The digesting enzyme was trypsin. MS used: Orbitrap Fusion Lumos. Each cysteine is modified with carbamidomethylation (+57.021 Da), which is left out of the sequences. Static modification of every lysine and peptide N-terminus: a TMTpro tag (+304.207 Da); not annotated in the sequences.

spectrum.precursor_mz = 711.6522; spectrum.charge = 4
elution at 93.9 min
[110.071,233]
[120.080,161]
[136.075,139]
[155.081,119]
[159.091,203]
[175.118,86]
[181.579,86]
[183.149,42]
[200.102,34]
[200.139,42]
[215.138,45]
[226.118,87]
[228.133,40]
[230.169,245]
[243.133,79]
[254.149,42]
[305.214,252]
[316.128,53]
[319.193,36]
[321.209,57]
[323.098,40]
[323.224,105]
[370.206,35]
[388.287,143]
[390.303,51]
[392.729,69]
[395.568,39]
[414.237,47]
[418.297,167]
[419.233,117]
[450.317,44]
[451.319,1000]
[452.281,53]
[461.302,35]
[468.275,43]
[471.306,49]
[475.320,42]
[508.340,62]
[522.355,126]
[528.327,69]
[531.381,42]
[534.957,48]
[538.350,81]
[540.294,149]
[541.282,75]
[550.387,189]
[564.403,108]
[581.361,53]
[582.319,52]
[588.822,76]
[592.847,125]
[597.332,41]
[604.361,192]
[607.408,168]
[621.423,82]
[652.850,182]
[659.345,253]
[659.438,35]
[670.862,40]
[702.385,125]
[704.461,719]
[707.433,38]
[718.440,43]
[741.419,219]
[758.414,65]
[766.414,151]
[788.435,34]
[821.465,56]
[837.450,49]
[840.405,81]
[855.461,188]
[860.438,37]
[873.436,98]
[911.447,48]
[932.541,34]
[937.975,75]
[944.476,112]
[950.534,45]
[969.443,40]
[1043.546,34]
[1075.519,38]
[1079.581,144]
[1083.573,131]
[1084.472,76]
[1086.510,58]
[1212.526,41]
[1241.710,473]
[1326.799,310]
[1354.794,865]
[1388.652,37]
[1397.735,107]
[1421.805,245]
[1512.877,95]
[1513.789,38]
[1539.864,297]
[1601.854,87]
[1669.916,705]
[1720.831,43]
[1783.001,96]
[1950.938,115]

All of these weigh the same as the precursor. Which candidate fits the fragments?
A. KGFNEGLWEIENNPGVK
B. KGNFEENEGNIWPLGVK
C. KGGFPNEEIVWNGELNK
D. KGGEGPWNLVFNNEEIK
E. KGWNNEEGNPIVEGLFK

Choice A (KGFNEGLWEIENNPGVK). Matching b and y ions: 12 for A, 5 for B, 2 for C, 3 for D and 1 for E.

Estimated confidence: 99%
Ion assignments: 451.319 (y(1)), 1354.794 (b(7)), 704.461 (y(4)), 1669.916 (b(9)), 1241.710 (b(6)), 1326.799 (a(7)), 305.214 (cleaved tag), 159.091 (imm. W), 550.387 (y(2)), 607.408 (y(3)), 120.080 (imm. F), 592.847 (b(5)++), 1783.001 (b(10)), 528.327 (b(4)++), 471.306 (b(3)++), 254.149 (internal PGV), 932.541 (y(6))